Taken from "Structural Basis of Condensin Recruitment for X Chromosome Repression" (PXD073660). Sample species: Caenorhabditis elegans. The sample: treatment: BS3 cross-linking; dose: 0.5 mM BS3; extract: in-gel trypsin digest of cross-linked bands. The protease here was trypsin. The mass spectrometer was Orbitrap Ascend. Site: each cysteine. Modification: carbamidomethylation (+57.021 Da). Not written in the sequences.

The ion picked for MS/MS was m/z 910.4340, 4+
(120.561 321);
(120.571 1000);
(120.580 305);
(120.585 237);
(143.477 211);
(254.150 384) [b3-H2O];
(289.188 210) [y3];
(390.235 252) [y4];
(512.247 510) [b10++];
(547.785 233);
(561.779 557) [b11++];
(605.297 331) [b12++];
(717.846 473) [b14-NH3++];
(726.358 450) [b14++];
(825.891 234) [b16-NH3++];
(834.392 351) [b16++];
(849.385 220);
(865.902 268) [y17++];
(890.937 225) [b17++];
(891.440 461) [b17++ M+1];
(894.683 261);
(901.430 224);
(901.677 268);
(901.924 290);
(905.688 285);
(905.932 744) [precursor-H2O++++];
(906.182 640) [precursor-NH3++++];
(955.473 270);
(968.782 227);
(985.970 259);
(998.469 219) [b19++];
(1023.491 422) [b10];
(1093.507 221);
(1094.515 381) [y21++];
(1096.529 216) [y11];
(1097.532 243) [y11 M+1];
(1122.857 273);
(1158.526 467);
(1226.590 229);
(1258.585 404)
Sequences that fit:
- GTIANDKGEHVSIESEIQSCKSTASQM[+15.9949]SSGITAAK (prob. 90%)
Chemical formula: C147H248N44O59S2; Theoretical neutral mass: 3637.7200 Da; Precursor error: -3.6 ppm; Intensity explained: 55%; Bond coverage: 11 of 34; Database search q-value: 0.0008; Protein: Mitotic chromosome and X-chromosome-associated protein mix-1 (mix-1, Q09591); Protein positions: 385-419; Organism: Caenorhabditis elegans; Order not fixed by the main ion series: G1-H10, I13-E14, S15-E16, C20-A24, S25-I31, A33-K35